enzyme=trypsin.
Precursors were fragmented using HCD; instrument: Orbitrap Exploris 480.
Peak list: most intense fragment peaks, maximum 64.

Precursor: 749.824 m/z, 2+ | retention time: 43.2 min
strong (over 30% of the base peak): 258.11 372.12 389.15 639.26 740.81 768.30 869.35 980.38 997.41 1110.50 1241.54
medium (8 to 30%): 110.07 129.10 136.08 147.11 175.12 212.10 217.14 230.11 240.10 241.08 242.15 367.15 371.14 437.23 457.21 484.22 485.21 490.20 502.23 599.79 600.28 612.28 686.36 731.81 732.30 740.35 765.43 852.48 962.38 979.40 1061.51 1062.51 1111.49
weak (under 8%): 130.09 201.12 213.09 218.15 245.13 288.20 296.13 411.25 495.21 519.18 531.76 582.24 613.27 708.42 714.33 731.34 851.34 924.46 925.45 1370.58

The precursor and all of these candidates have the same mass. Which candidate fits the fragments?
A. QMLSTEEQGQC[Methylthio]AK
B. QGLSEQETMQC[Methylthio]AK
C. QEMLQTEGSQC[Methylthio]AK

C; QEMLQTEGSQC[Methylthio]AK. How many b and y ions match? 5 for A, 5 for B and 16 for C.

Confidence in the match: very strong, 99%
Peak labels: 147.11 -> y1 | 218.15 -> y2 | 367.15 -> y3 | 495.21 -> y4 | 582.24 -> y5 | 639.26 -> y6 | 768.30 -> y7 | 869.35 -> y8 | 997.41 -> y9 | 1110.50 -> y10 | 1241.54 -> y11 | 1370.58 -> y12 | 258.11 -> b2 | 389.15 -> b3 | 502.23 -> b4 | 731.34 -> b6 | 129.10 -> y1-H2O | 130.09 -> y1-NH3 | 201.12 -> y2-NH3 | 851.34 -> y8-H2O | 979.40 -> y9-H2O | 980.38 -> y9-NH3 | 490.20 -> y9-H2O++ | 240.10 -> b2-H2O | 241.08 -> b2-NH3 | 371.14 -> b3-H2O | 372.12 -> b3-NH3 | 484.22 -> b4-H2O | 485.21 -> b4-NH3 | 612.28 -> b5-H2O | 613.27 -> b5-NH3 | 230.11 -> a2 | 740.81 -> precursor-H2O++ | 217.14 -> internal ML-CO | 242.15 -> internal LQ | 245.13 -> internal ML